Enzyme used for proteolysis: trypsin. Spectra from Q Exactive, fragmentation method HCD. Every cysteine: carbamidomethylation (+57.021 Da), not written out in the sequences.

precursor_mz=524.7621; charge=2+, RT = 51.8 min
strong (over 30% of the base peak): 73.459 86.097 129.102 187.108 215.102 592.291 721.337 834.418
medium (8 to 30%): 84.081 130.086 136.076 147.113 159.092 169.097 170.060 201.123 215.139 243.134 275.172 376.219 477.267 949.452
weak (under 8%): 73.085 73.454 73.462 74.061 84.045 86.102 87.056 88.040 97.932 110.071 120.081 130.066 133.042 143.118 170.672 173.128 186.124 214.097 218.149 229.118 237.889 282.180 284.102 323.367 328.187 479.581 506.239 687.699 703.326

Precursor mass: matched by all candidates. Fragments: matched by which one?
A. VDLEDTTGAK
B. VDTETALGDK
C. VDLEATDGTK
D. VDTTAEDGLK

A (VDLEDTTGAK).

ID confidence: almost certain
Matched peaks:
- y1, 147.11
- y2, 218.15
- y3, 275.17
- y4, 376.22
- y5, 477.27
- y6, 592.29
- y7, 721.34
- y8, 834.42
- y9, 949.45
- b2, 215.10
- b3, 328.19
- y1-H2O, 129.10
- y1-NH3, 130.09
- y2-NH3, 201.12
- y7-H2O, 703.33
- a2, 187.11
- int. LE-CO, 215.14
- int. DL, 229.12
- int. LE, 243.13
- imm T, 74.06
- imm E-H2O, 84.05
- imm K-NH3, 84.08
- imm L/I, 86.10
- imm D, 88.04